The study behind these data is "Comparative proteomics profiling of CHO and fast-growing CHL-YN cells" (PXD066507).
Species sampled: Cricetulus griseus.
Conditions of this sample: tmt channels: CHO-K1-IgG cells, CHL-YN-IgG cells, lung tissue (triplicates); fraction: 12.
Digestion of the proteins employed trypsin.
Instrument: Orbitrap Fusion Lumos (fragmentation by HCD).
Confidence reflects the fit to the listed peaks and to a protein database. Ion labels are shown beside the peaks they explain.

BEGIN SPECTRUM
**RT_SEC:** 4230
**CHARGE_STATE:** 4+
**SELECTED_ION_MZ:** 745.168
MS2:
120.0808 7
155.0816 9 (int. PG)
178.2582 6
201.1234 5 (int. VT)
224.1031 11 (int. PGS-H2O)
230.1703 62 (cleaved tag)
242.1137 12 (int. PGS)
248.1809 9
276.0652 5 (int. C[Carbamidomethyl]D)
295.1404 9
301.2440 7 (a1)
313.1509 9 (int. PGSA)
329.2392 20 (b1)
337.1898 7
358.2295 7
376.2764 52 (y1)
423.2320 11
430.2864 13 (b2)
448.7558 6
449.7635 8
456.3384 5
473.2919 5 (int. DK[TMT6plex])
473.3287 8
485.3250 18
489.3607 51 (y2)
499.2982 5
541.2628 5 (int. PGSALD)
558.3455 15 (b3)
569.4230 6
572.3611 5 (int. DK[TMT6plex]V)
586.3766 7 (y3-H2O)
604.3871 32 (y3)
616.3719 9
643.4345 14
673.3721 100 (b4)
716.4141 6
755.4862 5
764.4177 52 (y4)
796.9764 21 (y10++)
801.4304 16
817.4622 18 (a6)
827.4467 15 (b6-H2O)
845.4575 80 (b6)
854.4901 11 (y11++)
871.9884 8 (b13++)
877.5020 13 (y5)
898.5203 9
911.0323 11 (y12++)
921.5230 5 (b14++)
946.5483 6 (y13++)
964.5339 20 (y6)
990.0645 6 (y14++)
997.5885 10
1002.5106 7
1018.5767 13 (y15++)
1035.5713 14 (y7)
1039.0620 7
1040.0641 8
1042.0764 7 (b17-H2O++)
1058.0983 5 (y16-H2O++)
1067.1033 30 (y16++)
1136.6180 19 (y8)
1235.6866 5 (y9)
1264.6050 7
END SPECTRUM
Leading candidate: [TMT6plex]-VTQDATPGSALDK[TMT6plex]VTASLC[Carbamidomethyl]DLK[TMT6plex] 0.99
Mods: a TMT 6/10/11-plex tag on the N-terminus, a TMT 6/10/11-plex tag on K13, carbamidomethylation on C19 and a TMT 6/10/11-plex tag on K22
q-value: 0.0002
Precursor neutral mass: 2976.643 Da
Stretches of unproven order: A5-T6